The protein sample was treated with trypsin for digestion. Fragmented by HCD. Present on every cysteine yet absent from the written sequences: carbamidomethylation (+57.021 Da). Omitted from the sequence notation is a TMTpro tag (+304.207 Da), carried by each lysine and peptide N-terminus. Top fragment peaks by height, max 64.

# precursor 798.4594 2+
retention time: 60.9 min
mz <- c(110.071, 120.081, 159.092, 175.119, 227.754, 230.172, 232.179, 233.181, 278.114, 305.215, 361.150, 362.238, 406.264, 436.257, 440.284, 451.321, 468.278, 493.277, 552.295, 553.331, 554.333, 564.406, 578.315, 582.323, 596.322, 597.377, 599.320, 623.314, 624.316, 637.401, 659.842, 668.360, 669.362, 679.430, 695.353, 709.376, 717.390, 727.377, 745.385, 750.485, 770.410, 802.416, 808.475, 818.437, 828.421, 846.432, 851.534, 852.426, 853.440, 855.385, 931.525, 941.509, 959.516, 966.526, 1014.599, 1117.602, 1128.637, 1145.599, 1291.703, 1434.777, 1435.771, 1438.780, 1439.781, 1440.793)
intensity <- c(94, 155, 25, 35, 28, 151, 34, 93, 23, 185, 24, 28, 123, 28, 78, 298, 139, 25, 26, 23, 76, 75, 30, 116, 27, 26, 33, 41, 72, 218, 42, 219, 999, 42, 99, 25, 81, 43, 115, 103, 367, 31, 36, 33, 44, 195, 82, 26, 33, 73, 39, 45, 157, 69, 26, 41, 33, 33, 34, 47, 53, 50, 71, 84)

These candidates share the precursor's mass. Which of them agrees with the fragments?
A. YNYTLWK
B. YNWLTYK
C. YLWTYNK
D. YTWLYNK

Answer: A (YNYTLWK). Number of matched b and y ions: 12 for A, 6 for B, 4 for C and 4 for D.

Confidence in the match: confident
Assignments: y1 451.321 | y2 637.401 | y3 750.485 | y4 851.534 | y5 1014.599 | y6 1128.637 | b1 468.278 | b2 582.323 | b3 745.385 | b4 846.432 | b5 959.516 | b6 1145.599 | b3-H2O 727.377 | b4-H2O 828.421 | b5-H2O 941.509 | a1 440.284 | a2 554.333 | a3 717.390 | a4 818.437 | a5 931.525 | a6 1117.602 | imm(W) 159.092 | cleaved tag 305.215